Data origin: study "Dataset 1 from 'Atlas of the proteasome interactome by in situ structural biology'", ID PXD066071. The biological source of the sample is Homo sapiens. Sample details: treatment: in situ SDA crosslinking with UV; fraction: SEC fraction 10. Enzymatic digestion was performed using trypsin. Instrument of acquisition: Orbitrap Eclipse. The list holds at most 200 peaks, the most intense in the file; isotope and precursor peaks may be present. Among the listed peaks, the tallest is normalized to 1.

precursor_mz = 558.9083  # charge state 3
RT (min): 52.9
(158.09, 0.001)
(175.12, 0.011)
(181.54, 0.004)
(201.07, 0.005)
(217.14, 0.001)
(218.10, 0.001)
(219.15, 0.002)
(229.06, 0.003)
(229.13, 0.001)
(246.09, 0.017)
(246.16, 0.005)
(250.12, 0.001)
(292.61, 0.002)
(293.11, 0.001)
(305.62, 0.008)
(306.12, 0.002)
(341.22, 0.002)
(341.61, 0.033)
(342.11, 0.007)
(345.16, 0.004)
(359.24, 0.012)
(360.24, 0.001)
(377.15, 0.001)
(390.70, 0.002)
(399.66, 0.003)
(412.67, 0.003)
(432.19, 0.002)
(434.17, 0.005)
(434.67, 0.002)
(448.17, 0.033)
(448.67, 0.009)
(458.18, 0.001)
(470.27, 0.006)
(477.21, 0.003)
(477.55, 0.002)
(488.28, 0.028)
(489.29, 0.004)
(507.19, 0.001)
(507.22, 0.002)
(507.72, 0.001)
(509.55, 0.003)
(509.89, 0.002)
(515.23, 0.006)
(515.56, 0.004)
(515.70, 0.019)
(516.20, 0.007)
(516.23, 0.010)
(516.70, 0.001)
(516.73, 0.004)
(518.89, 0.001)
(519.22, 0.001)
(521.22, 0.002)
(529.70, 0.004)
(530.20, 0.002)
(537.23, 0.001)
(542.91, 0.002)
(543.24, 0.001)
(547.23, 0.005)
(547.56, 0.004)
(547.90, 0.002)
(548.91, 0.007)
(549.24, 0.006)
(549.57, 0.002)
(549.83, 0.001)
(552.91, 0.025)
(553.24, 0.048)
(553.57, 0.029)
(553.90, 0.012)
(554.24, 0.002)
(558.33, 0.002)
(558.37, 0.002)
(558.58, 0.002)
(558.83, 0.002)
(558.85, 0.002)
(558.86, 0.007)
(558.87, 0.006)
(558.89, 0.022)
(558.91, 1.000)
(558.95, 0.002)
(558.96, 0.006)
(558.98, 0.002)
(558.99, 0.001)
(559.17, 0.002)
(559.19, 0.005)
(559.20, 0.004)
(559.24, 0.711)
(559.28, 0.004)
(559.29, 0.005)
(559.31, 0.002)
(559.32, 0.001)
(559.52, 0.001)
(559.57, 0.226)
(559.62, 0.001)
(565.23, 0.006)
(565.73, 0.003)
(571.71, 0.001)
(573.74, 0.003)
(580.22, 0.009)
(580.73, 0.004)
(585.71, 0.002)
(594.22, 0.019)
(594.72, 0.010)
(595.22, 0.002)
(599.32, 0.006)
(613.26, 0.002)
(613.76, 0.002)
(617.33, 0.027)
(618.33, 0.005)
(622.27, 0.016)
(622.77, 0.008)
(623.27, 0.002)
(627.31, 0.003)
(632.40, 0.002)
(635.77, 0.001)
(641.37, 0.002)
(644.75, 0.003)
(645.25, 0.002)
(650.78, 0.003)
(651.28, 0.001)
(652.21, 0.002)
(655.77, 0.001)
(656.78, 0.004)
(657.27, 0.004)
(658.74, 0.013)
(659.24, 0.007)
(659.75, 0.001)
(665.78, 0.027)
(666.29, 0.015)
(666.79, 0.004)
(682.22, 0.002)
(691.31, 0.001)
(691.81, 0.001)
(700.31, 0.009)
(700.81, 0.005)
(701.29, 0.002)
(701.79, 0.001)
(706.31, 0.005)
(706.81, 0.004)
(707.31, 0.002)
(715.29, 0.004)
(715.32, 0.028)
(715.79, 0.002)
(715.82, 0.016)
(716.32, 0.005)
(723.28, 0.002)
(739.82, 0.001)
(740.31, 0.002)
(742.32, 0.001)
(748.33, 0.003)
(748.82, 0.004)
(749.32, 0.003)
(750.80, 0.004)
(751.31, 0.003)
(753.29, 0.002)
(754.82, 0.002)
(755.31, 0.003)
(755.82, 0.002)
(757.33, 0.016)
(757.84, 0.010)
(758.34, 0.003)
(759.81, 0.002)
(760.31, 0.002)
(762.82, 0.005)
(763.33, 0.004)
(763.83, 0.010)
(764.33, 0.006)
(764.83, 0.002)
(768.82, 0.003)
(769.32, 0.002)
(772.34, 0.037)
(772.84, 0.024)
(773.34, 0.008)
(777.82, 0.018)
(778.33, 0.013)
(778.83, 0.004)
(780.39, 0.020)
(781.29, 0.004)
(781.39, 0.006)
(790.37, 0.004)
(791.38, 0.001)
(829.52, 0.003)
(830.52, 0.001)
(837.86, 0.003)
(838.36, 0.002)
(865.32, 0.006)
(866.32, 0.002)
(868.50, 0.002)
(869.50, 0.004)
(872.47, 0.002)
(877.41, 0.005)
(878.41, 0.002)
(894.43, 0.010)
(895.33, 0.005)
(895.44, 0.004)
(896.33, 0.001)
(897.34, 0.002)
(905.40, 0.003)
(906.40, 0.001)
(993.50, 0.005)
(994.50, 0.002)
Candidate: MNVSPDVNYEELAR + a calcium ion in place of two protons (+37.947 Da) (site open)
How sure: 90%
Source protein: 26S proteasome regulatory subunit 6A (PSMC3, P17980); Protein positions: 373-386; Species: Homo sapiens; Observed mass: 1673.703 Da
Peak identities: 175.12: y1; 246.16: y2; 359.24: y3; 488.28: y4; 617.33: y5; 780.39: y6; 390.70: y6++; 894.43: y7; 993.50: y8; 573.74: y9++; 622.27: y10++; 665.78: y11++; 715.32: y12++; 477.21: y12+++; 772.34: y13++; 515.23: y13+++; 246.09: b2; 345.16: b3; 432.19: b4; 682.22: b6; 781.29: b7; 895.33: b8; 158.09: y1-NH3; 229.13: y2-NH3; 470.27: y4-H2O; 599.32: y5-H2O; 877.41: y7-NH3; 565.23: y9-NH3++; 613.26: y10-H2O++; 656.78: y11-H2O++; 706.31: y12-H2O++; 763.83: y13-NH3++; 229.06: b2-NH3; 218.10: a2; 753.29: a7; 552.91: precursor-H2O+++; 553.24: precursor-NH3+++; 558.91: precursor+++; 837.86: precursor++; 293.11: int(YE); 360.24: y3 isotope; 477.55: y12+++ isotope; 489.29: y4 isotope; 515.56: y13+++ isotope; 553.57: precursor-NH3+++ isotope; 553.90: precursor-NH3+++ 2nd isotope; 554.24: precursor-NH3+++ 3rd isotope; 565.73: y9-NH3++ isotope; 618.33: y5 isotope; 622.77: y10++ isotope; 623.27: y10++ 2nd isotope; 657.27: y11-H2O++ isotope; 666.29: y11++ isotope; 666.79: y11++ 2nd isotope; 706.81: y12-H2O++ isotope; 707.31: y12-H2O++ 2nd isotope; 715.82: y12++ isotope; 716.32: y12++ 2nd isotope; 764.33: y13-NH3++ isotope; 764.83: y13-NH3++ 2nd isotope; 772.84: y13++ isotope; 773.34: y13++ 2nd isotope; 781.39: y6 isotope; 838.36: precursor++ isotope; 878.41: y7-NH3 isotope; 895.44: y7 isotope; 896.33: b8 isotope; 897.34: b8 2nd isotope; 994.50: y8 isotope